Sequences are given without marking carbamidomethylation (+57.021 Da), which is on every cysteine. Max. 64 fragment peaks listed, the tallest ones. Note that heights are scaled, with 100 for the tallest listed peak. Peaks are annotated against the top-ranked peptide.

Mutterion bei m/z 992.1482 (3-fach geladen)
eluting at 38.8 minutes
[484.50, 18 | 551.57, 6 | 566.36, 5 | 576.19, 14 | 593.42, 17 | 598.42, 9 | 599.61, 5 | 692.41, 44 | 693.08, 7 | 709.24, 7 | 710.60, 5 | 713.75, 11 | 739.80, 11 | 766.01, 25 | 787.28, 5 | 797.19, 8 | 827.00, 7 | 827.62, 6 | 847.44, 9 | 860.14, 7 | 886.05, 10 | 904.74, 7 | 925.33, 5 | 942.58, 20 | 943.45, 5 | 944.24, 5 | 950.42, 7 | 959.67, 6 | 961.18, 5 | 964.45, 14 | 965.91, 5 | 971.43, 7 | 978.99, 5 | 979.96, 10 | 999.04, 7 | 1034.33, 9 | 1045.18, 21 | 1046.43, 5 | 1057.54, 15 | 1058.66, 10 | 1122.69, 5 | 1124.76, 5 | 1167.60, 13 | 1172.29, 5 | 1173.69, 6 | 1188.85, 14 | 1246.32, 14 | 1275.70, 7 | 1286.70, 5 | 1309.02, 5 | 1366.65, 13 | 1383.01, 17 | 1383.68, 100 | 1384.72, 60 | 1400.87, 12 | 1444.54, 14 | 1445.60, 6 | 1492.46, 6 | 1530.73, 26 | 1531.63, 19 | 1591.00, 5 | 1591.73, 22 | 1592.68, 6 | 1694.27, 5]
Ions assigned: 484.50 = y4, 598.42 = y5 +N, 827.62 = y7 +TQ, 942.58 = y8 +D, 1057.54 = y9 +D, 1286.70 = y11 +ND, 1383.68 = y12 +P, 692.41 = y12(2+), 1530.73 = y13 +F, 766.01 = y13(2+), 847.44 = y14(2+) +Y, 904.74 = y15(2+) +N, 1045.18 = y18(2+) +IPA, 1309.02 = y24(2+), 1167.60 = b12, 1444.54 = b14 +NY, 1591.73 = b15 +F, 959.67 = b18(2+) +PND, 1246.32 = b23(2+), 1400.87 = b26(2+) +PLV, 950.42 = b18-18(2+), 979.96 = y17-17(2+) or y17-18(2+), 1188.85 = y21(2+) or b22(2+), 1366.65 = y12-17 or y25(2+), 943.45 = y8 isotope, 1058.66 = y9 isotope, 1384.72 = y12 isotope, 1445.60 = b14 isotope, 1531.63 = y13 isotope, 1592.68 = b15 isotope
Sequence: DKNAGLDTAIPANYFPNDDDTQNPLVR
How sure: 99%
Modifications: none
Formula: C128H196N36O46
Monoisotopic mass: 2973.4104 Da
Intensity explained: 68%
Bond coverage: 13 of 26
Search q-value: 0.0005
From protein: Homoserine O-acetyltransferase (metA, A0A136WF97)
Residues: 250-276

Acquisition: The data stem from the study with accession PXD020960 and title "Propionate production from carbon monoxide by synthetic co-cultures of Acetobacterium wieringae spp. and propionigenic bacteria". Species in the dataset: Acetobacterium wieringae and Anaerotignum neopropionicum DSM 3847. Cell pellets lysed in SDS buffer with sonication; 60 µg protein run shortly on SDS-PAGE, lane cut into four slices, reduced, alkylated, in-gel trypsin digested, C18 cleanup; nanoLC C18 reversed phase, LTQ-Orbitrap XL positive mode, data-dependent CID MS/MS, label-free quantitation. The sample: strain: Acetobacterium wieringae strain JM + Anaerotignum neopropionicum DSM 3847; material: cell pellet; treatment: carbon monoxide with 20 mM acetate; medium: basal medium with 1 mM formate, 0.1 g/L yeast extract, 20 mM acetate, CO/N2/CO2 (50:30:20) headspace; time: day 15; extract: SDS lysate, in-gel trypsin digest; fraction: gel slice 3. Peptides were produced with trypsin as the protease. The peptide ions were fragmented by CID. MS2 resolution: low (0.5 m/z tolerance).